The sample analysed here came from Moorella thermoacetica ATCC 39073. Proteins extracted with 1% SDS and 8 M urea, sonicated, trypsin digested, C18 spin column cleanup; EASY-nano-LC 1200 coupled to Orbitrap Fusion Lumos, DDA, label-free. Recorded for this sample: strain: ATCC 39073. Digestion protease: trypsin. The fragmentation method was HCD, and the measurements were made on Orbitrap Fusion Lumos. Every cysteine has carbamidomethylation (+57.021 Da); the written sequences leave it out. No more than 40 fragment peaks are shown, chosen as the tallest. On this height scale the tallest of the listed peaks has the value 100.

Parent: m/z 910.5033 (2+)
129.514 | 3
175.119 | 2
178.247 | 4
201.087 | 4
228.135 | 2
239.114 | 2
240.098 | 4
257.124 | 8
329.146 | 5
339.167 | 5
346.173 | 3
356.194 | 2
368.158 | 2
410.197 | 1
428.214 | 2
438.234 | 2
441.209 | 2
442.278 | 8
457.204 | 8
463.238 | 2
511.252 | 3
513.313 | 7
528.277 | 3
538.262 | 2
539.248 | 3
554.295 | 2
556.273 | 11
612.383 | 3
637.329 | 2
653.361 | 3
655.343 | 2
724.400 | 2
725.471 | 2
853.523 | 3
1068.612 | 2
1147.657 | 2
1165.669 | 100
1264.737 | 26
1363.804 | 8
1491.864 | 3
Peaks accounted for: {"175.12": "y1", "442.28": "y4", "513.31": "y5", "612.38": "y6", "725.47": "y7", "853.52": "y8", "1068.61": "y10", "1165.67": "y11", "1264.74": "y12", "1363.80": "y13", "1491.86": "y14", "201.09": "b2", "329.15": "b3", "457.20": "b4", "556.27": "b5", "655.34": "b6", "1147.66": "y11-H2O", "538.26": "b5-H2O", "539.25": "b5-NH3", "637.33": "b6-H2O", "528.28": "a5", "228.14": "int QV", "257.12": "int QQ", "356.19": "int QQV", "441.21": "int PSQQ", "554.30": "int PSQQL", "653.36": "int PSQQLV"}
Best candidate: AEQQVVPSQQLVAPVAR - confident
Modifications: none
Chemical formula: C79H134N24O25
Theoretical neutral mass: 1818.9952 Da
Error: -1.7 ppm
Explained intensity: 87%
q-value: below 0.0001
Source protein: Heterodisulfide reductase, C subunit (Moth_1196, Q2RJ79)
Protein's organism: Moorella thermoacetica
Precursor neutral mass: 1818.992 Da